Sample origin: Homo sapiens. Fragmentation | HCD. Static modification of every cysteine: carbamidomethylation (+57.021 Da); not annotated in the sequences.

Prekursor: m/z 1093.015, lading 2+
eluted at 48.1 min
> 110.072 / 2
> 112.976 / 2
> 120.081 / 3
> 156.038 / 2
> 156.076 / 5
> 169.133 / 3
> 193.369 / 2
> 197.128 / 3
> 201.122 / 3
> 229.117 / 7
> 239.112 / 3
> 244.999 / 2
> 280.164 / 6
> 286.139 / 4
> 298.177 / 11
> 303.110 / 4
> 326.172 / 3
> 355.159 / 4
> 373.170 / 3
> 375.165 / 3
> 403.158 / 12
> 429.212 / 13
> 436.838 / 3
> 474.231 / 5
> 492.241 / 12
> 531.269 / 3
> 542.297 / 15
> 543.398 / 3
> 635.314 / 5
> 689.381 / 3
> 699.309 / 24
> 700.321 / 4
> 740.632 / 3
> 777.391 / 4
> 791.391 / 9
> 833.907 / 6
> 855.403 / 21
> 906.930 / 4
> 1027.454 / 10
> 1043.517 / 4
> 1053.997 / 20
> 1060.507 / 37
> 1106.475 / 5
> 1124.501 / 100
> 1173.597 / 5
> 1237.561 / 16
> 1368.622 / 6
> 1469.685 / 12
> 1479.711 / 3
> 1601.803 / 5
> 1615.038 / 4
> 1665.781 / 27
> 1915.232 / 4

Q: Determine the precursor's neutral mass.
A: Subtract 1.00728 from the m/z and multiply the result by 2: 2184.015 Da.

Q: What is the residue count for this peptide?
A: Peptide length = 21 residues.

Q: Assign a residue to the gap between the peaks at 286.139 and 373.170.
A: It works out to 87.031, which fits serine (S) (residue mass 87.032).

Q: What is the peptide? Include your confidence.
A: VEGSFPVTMLPGDGVGPELM(ox)H
ID confidence: 99%

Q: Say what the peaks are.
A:
110.072	imm H
120.081	imm F
156.076	y1
169.133	int(PV-CO)
197.128	int(PV)
201.122	a2
229.117	b2
239.112	y2-CH4SO
280.164	int(PVT-H2O)
286.139	b3
298.177	int(PVT)
303.110	y2
355.159	b4-H2O
373.170	b4
429.212	int(PVTM)
542.297	int(PVTML)
635.314	y6-CH4SO
699.309	y6
855.403	y8
906.930	y17^2+
1027.454	y10
1043.517	b10-H2O
1060.507	y11-CH4SO
1124.501	y11
1368.622	y13
1469.685	y14
1665.781	y16

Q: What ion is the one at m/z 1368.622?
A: m/z 1368.622 is assigned as y13, that is, the last 13 residues (MLPGDGVGPELMH), charge 1+.

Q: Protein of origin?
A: Isocitrate dehydrogenase [NAD] subunit beta, mitochondrial (IDH3B, O43837), residues 45 to 65.

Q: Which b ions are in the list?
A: b2, b3 and b4.